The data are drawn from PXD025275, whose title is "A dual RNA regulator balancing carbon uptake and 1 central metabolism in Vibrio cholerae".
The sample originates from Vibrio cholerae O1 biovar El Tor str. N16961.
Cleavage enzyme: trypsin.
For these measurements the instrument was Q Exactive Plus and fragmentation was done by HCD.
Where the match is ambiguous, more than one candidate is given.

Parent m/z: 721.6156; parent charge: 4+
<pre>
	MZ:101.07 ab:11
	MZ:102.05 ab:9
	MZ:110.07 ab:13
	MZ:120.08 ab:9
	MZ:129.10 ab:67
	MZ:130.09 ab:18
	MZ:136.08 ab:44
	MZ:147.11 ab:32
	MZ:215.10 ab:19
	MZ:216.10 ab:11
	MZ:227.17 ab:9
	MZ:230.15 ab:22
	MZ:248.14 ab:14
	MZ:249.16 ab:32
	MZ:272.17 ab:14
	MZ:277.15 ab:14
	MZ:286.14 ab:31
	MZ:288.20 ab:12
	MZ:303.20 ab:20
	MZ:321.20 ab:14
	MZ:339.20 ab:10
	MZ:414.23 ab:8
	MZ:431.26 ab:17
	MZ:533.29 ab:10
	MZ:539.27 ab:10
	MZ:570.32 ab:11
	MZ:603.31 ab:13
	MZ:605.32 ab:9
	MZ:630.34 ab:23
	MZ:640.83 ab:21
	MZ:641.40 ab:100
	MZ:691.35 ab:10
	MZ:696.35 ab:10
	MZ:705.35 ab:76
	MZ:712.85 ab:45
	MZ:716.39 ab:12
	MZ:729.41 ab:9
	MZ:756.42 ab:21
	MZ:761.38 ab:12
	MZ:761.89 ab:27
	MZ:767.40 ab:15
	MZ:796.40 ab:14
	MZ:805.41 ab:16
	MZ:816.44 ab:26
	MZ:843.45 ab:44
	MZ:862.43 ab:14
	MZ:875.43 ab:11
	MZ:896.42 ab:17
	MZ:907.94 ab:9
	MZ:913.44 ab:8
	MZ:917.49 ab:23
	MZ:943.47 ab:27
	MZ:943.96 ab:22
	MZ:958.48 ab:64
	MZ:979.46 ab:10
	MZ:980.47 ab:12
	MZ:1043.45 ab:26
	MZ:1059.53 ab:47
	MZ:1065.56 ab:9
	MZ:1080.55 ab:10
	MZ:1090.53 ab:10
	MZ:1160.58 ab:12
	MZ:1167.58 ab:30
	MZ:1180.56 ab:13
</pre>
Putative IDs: {"TKAESLHQGLSGAELSNTTDSDPIQGVK": "99%"}
Formula: C120H199N35O47; Matched intensity: 57%; Bonds covered: 17 of 27; Source protein: peptidase Do (VC_0566, Q9KUF5); Location: 367-394; Organism: Vibrio cholerae; Observed mass: 2882.433 Da; Residues whose order the peaks leave open: T1-K2, A3-L6, Q8-L10, S11-A13, P23-I24, G26-V27
Interpreted peaks:
<pre>
	MZ:101.07 ab:11 ion:imm(Q)
	MZ:102.05 ab:9 ion:imm(E)
	MZ:110.07 ab:13 ion:imm(H)
	MZ:120.08 ab:9 ion:n/a
	MZ:129.10 ab:67 ion:y1-H2O
	MZ:130.09 ab:18 ion:y1-NH3
	MZ:136.08 ab:44 ion:n/a
	MZ:147.11 ab:32 ion:y1
	MZ:215.10 ab:19 ion:n/a
	MZ:216.10 ab:11 ion:internal NT
	MZ:227.17 ab:9 ion:n/a
	MZ:230.15 ab:22 ion:b2
	MZ:248.14 ab:14 ion:n/a
	MZ:249.16 ab:32 ion:n/a
	MZ:272.17 ab:14 ion:n/a
	MZ:277.15 ab:14 ion:n/a
	MZ:286.14 ab:31 ion:n/a
	MZ:288.20 ab:12 ion:n/a
	MZ:303.20 ab:20 ion:y3
	MZ:321.20 ab:14 ion:y6(2+)
	MZ:339.20 ab:10 ion:internal PIQ
	MZ:414.23 ab:8 ion:y4-NH3
	MZ:431.26 ab:17 ion:y4
	MZ:533.29 ab:10 ion:b10(2+)
	MZ:539.27 ab:10 ion:n/a
	MZ:570.32 ab:11 ion:n/a
	MZ:603.31 ab:13 ion:n/a
	MZ:605.32 ab:9 ion:n/a
	MZ:630.34 ab:23 ion:b6
	MZ:640.83 ab:21 ion:b13(2+)
	MZ:641.40 ab:100 ion:y6
	MZ:691.35 ab:10 ion:n/a
	MZ:696.35 ab:10 ion:b14-H2O(2+)
	MZ:705.35 ab:76 ion:b14(2+)
	MZ:712.85 ab:45 ion:n/a
	MZ:716.39 ab:12 ion:n/a
	MZ:729.41 ab:9 ion:n/a
	MZ:756.42 ab:21 ion:y7
	MZ:761.38 ab:12 ion:n/a
	MZ:761.89 ab:27 ion:b15(2+)
	MZ:767.40 ab:15 ion:b7
	MZ:796.40 ab:14 ion:b16-H2O(2+)
	MZ:805.41 ab:16 ion:b16(2+)
	MZ:816.44 ab:26 ion:n/a
	MZ:843.45 ab:44 ion:y8
	MZ:862.43 ab:14 ion:b17(2+)
	MZ:875.43 ab:11 ion:n/a
	MZ:896.42 ab:17 ion:n/a
	MZ:907.94 ab:9 ion:n/a
	MZ:913.44 ab:8 ion:n/a
	MZ:917.49 ab:23 ion:n/a
	MZ:943.47 ab:27 ion:n/a
	MZ:943.96 ab:22 ion:n/a
	MZ:958.48 ab:64 ion:y9
	MZ:979.46 ab:10 ion:n/a
	MZ:980.47 ab:12 ion:n/a
	MZ:1043.45 ab:26 ion:n/a
	MZ:1059.53 ab:47 ion:y10
	MZ:1065.56 ab:9 ion:b10
	MZ:1080.55 ab:10 ion:n/a
	MZ:1090.53 ab:10 ion:n/a
	MZ:1160.58 ab:12 ion:y11
	MZ:1167.58 ab:30 ion:n/a
	MZ:1180.56 ab:13 ion:n/a
</pre>